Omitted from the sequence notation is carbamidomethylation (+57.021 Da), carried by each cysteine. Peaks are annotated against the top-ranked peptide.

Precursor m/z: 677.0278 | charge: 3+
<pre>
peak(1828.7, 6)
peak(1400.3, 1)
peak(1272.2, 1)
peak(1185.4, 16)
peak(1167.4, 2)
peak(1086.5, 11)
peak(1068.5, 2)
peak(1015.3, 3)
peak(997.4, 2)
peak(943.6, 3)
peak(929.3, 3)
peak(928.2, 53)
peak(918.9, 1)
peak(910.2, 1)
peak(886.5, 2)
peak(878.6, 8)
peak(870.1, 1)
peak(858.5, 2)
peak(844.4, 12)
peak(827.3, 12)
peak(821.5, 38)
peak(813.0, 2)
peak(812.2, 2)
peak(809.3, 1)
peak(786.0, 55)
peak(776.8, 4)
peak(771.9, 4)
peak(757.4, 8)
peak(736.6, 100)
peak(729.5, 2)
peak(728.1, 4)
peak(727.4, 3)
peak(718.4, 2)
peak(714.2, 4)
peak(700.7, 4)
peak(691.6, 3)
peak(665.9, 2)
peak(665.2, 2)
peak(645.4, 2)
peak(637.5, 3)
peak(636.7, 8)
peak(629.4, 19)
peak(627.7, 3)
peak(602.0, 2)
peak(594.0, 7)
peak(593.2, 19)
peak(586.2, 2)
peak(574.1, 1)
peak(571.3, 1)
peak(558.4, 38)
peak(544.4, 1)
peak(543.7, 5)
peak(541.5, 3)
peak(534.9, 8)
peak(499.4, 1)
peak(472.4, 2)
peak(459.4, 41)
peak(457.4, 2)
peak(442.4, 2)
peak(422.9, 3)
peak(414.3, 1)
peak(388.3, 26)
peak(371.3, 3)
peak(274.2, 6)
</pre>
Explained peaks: 274.2 is y2, 388.3 is y3, 459.4 is y4, 558.4 is y5, 629.4 is y6, 757.4 is y7, 844.4 is y8, 422.9 is y8++, 943.6 is y9, 858.5 is y17++, 1828.7 is y19, 714.2 is b8, 827.3 is b9, 1015.3 is b11, 1086.5 is b12, 543.7 is b12++, 1185.4 is b13, 636.7 is b14++, 700.7 is b15++, 736.6 is b16++, 786.0 is b17++, 821.5 is b18++, 878.6 is b19++, 928.2 is b20++, 371.3 is y3-NH3, 534.9 is b12-H2O++, 627.7 is b14-H2O++, 727.4 is b16-H2O++, 776.8 is b17-H2O++
Suggested sequence: ISGGPSSQITSAVSQAVANVR, confident
Theoretical neutral mass: 2028.0600 Da
Intensity explained: 85%
Bonds covered: 14 of 20
Neutral mass: 2028.062 Da
Residues the ladder does not order: I1-S2, P5-Q8, T10-S11

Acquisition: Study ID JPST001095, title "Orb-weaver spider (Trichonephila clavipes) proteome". The sample comes from Trichonephila clavipes. Experimental condition: material: dragline silk. The protease used was trypsin. Recorded on LTQ Orbitrap. Low-resolution MS/MS; allow 0.5 m/z on fragment masses.